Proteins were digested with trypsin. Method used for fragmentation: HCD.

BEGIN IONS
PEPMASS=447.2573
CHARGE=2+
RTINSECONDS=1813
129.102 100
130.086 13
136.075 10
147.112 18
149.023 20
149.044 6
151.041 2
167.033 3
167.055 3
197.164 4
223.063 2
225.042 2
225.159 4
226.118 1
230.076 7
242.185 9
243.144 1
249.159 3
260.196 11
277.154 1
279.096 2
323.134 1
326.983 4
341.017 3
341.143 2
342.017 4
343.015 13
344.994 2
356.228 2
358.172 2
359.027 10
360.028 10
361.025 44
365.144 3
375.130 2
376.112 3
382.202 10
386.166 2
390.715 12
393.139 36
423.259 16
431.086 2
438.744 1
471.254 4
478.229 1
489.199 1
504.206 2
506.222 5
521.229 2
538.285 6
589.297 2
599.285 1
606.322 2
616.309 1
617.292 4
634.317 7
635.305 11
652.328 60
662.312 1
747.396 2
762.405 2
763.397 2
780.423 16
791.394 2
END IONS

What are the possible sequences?
LKNDYLK
Confidence: 0.99

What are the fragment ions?
129.102: y1-H2O, 130.086: y1-NH3, 136.075: immonium Y, 147.112: y1, 225.159: b2-NH3, 230.076: internal-ND, 242.185: b2, 243.144: internal-KN, 249.159: internal-YL-CO, 260.196: y2, 277.154: internal-YL, 279.096: internal-DY, 356.228: b3, 358.172: internal-KND, 382.202: y6-NH3++, 390.715: y6++, 393.139: internal-NDY, 423.259: y3, 438.744: p-NH3++, 471.254: b4, 506.222: internal-NDYL, 538.285: y4, 606.322: a5, 616.309: b5-H2O, 617.292: b5-NH3, 634.317: b5, 635.305: y5-NH3, 652.328: y5, 747.396: b6, 762.405: y6-H2O, 763.397: y6-NH3, 780.423: y6

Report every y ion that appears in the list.
y1, y2, y3, y4, y5 and y6.

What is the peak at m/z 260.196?
Assignment for m/z 260.196: y2, i.e. the last 2 residues (LK), charge 1+.

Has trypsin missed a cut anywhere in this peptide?
missed=1; after K2.